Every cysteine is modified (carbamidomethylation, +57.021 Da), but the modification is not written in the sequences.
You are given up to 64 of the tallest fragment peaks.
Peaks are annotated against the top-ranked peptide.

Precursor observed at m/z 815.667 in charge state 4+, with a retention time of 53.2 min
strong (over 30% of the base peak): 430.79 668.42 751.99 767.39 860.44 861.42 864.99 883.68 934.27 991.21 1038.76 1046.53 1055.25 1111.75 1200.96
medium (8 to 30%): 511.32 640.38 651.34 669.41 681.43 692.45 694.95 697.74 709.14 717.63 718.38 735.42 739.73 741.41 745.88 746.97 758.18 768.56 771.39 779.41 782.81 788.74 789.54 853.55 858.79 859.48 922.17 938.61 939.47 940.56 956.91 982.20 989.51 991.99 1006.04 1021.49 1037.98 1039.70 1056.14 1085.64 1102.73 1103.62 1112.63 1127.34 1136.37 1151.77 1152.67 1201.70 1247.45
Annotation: y7+ 860.44, y17++ 991.21, y23+++ 864.99, y7+ M+1 861.42, y15++ 883.68, y18++ 1055.25, b22++ 1200.96, y19++ 1111.75, y16++ 934.27, b10+ or b28+++ 1038.76, b7+ 767.39, y7++ 430.79, b6+ 668.42, b20++ 1085.64, y22++ 1247.45, b9+ 939.47, b10-NH3+ or b19++ 1021.49, b21++ 1136.37, b9+ M+1 940.56, b6+ M+1 669.41, y8+ 989.51, b11+ 1151.77, b12++ or a6+ 640.38, b6-NH3+ 651.34
Likeliest peptide: KLQNAIVN(deam)GVLQNTETTSKETEPDCLEVK
Estimated confidence: 0.85
Other contenders: something unlisted [0.15]
Mods: deamidation on N8; Molecular formula: C137H231N37O52S; Theoretical neutral mass: 3258.6290 Da; Explained intensity: 54%; Bonds covered: 11 of 28; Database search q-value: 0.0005; Precursor neutral mass: 3258.639 Da; Stretches of unproven order: K1-I6, N8-G9, E15-E20, P23-K29

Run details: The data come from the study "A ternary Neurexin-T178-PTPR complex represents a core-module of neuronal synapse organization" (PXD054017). The study's record names Mus musculus and Rattus norvegicus. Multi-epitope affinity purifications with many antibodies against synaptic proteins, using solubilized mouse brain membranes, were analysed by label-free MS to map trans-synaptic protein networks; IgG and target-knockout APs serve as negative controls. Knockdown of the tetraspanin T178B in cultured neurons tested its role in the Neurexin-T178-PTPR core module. Experimental condition: material: brain membrane fraction; treatment: affinity purification with anti-NRX1-3; method: Orbitrap Elite, CID top10. The protease used was trypsin. Precursors were fragmented using CID. Fragment m/z values are accurate only to about 0.5.